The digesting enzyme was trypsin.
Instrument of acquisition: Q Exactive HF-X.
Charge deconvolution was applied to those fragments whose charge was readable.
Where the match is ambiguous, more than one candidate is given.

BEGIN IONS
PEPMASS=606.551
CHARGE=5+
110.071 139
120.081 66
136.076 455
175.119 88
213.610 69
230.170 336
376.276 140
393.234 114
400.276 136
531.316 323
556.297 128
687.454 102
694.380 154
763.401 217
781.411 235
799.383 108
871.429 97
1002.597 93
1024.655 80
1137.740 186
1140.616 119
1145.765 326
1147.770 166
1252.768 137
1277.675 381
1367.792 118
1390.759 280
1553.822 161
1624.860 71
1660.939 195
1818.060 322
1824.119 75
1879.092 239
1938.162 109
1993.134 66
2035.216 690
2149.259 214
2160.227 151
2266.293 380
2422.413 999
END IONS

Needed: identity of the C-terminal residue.
That is lysine (K).

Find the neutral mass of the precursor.
3027.719 Da [(m/z − 1.00728) × 5].

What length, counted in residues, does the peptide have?
The peptide has 19 residues.

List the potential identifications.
{"(tmt)-GLMYSVNPNK(tmt)VDDLSK(tmt)FGK(tmt)": "very strong, 99%"}

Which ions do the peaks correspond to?
| m/z | ion |
|---|---|
| 2035.216 | y12 |
| 136.076 | Y immonium |
| 230.170 | intact tag |
| 531.316 | b3 |
| 781.411 | b5 |
| 763.401 | b5-H2O |
| 2149.259 | y13 |
| 1137.740 | y6 |
| 694.380 | b4 |
| 376.276 | y1 |
| 1252.768 | y7 |
| 400.276 | b2 |
| 1367.792 | y8 |
| 1938.162 | y11 |
| 1024.655 | y5 |
| 1824.119 | y10 |
| 120.081 | F immonium |

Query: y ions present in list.
y1, y5, y6, y7, y8, y10, y11, y12 and y13.

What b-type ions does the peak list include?
b2, b3, b4 and b5.

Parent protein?
Gastrokine-1 (GKN1, Q9NS71), residues 118 to 136.

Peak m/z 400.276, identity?
m/z 400.276, ion b2, the first 2 residues (GL), charge 1+.